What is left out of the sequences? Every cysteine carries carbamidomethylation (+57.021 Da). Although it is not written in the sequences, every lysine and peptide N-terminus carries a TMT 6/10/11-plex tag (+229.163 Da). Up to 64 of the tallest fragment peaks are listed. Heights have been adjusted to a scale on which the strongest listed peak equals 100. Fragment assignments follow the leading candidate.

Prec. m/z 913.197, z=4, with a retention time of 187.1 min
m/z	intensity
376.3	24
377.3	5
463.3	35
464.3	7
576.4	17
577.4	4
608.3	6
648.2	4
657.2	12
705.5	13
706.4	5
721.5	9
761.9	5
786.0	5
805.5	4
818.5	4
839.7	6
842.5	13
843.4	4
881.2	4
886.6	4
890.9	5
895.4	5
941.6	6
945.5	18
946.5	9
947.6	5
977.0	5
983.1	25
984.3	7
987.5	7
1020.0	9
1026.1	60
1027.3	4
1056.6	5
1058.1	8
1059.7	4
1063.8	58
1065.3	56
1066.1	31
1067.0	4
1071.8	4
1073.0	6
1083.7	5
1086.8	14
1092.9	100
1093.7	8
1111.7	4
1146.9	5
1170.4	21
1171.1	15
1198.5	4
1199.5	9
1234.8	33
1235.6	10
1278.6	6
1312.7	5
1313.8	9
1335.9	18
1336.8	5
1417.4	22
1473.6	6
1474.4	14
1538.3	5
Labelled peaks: 376.3 y1, 377.3 y1 13C, 463.3 y2, 464.3 y2 13C, 576.4 y3, 577.4 y3 13C, 705.5 y4, 706.4 y4 13C, 721.5 b11 2+, 818.5 y5, 839.7 y13 2+, 842.5 b13 2+, 886.6 b7-H2O, 1058.1 y26-H2O 3+, 1063.8 y26 3+, 1065.3 b16 2+, 1170.4 b18 2+, 1198.5 b19 2+, 1312.7 b10
What it could be:
* ACGTVADCTFEELCERPLGASDYLELSK (0.90)
Modifications: only the fixed ones
Cleavages seen: 13 of 27
Protein's organism: Homo sapiens

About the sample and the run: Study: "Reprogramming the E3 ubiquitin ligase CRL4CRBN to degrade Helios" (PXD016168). The sample was sourced from Homo sapiens. Sample details: run type: fraction series; strain: Jurkat; material: cells; health: T-cell acute lymphoblastic leukemia cell line; time: 4 hours; tmt channels: vehicle (DMSO) x3, ALV1 1 µM, ALV2 1 µM; fraction: 11. The proteins were cleaved with trypsin. Acquisition: CID on Orbitrap Fusion Lumos. Fragment masses are of low resolution, good to about 0.5 m/z.